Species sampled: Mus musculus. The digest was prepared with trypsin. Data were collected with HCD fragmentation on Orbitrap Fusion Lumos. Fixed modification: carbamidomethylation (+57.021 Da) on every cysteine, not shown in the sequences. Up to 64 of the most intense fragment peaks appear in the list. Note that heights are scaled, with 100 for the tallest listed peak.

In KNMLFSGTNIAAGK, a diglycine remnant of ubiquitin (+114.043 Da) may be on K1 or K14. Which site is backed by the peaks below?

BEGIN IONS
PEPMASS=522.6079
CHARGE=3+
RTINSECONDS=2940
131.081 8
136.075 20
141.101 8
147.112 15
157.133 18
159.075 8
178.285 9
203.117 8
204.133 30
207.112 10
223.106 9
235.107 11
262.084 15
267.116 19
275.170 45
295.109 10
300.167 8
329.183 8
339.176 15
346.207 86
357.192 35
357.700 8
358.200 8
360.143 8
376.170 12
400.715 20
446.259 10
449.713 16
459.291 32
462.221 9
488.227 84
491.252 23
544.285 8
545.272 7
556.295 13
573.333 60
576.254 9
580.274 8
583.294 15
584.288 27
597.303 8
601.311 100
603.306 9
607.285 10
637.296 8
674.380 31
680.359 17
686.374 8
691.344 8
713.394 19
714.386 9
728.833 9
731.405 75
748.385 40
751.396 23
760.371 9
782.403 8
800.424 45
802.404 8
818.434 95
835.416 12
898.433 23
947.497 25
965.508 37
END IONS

Judged by y4 at 346.207, b4 at 601.311 and y9 at 818.434, the fit is to K1 and not to K14. Localized to K1: K[GG]NMLFSGTNIAAGK.

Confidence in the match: very strong
Explained peaks:
int. GT-CO 131.081
y1 147.112
int. GT 159.075
y2 204.133
int. FS-CO 207.112
int. FS 235.107
y3 275.170
y4-NH3 329.183
b2-H2O 339.176
y4 346.207
b2 357.192
y9-H2O++ 400.715
y5 459.291
b3 488.227
y6 573.333
b4-H2O 583.294
b4-NH3 584.288
b4 601.311
y7 674.380
y8-H2O 713.394
y8 731.405
b5 748.385
y9-H2O 800.424
y9 818.434
b6 835.416
y10-H2O 947.497
y10 965.508